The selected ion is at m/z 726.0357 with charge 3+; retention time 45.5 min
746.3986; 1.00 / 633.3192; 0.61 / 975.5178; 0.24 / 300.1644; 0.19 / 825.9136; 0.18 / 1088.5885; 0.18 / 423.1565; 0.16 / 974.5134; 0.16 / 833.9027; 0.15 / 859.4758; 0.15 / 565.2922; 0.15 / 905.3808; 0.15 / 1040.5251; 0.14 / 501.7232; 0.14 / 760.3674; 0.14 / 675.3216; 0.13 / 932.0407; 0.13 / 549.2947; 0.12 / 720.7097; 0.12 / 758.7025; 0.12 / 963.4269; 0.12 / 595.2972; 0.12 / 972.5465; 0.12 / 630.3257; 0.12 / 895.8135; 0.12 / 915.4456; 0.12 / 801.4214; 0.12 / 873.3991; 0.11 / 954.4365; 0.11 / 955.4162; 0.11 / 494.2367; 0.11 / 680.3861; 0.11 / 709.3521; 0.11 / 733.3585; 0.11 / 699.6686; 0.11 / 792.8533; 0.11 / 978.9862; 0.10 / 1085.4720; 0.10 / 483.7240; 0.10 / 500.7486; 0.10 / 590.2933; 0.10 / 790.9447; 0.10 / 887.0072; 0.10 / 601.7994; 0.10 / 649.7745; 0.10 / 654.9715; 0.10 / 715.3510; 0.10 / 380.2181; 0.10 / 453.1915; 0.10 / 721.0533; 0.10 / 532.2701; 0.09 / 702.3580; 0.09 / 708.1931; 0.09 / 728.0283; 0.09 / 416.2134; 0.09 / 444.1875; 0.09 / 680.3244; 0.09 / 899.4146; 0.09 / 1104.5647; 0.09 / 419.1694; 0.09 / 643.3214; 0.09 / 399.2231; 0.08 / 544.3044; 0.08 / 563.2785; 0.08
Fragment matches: 532.27: y4 | 544.30: y9²⁺ | 633.32: y5 | 746.40: y6 | 859.48: y7 | 905.38: b9 | 974.51: y8
Sequences that fit:
* TLSGSDQTDLAIDIITDIER [90%]
Modifications: none
Calculated mass: 2175.0907 Da
Matched intensity: 26%
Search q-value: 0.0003
Observed mass: 2175.085 Da

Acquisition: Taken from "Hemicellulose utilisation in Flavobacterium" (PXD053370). Taxonomy: Flavobacterium sp. F52. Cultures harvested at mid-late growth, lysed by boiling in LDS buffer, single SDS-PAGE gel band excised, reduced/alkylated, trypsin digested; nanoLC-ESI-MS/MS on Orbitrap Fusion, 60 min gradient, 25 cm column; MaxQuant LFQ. Recorded for this sample: strain: DSM2064 (UW101); material: whole cells; medium: minimal A medium with xyloglucan. The digest was prepared with trypsin. Instrument = Orbitrap Fusion.